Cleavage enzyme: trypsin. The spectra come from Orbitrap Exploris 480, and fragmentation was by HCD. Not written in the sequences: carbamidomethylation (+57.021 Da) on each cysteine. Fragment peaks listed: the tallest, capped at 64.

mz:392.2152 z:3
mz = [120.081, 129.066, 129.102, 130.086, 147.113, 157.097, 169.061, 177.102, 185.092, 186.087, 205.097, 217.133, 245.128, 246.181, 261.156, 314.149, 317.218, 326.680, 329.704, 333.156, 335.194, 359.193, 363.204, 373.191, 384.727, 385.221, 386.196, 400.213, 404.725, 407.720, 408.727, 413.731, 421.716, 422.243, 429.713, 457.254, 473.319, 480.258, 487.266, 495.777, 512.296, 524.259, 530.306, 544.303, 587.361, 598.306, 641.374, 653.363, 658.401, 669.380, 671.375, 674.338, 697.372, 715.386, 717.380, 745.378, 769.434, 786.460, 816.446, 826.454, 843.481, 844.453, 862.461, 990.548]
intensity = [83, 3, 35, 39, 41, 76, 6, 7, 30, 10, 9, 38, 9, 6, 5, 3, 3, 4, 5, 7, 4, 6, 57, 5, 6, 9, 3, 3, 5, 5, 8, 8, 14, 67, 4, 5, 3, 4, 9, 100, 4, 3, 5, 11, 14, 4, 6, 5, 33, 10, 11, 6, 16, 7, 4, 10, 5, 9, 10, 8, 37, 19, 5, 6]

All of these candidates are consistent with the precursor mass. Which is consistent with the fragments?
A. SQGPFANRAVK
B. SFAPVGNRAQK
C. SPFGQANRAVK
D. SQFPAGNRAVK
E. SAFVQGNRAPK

Answer: C
Matched ions (b and y): 9 for A, 2 for B, 15 for C, 7 for D and 2 for E.

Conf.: confident
Fragment annotation: {"imm(F)": 120.081, "y1-H2O": 129.102, "y1-NH3": 130.086, "y1": 147.113, "a2": 157.097, "int(FG-CO)": 177.102, "b2": 185.092, "int(GQ)": 186.087, "int(FG)": 205.097, "int(PF-CO)": 217.133, "int(PF)": 245.128, "y2": 246.181, "b3-H2O": 314.149, "y3": 317.218, "y6²⁺": 329.704, "int(FGQ)": 333.156, "y10³⁺": 363.204, "y7-NH3²⁺": 385.221, "y8-NH3²⁺": 413.731, "y8²⁺": 422.243, "b8²⁺": 429.713, "y4": 473.319, "y9-NH3²⁺": 487.266, "y9²⁺": 495.777, "y10²⁺": 544.303, "y5": 587.361, "y6-NH3": 641.374, "y6": 658.401, "y7-NH3": 769.434, "y7": 786.460, "y8-NH3": 826.454, "y8": 843.481, "y9": 990.548}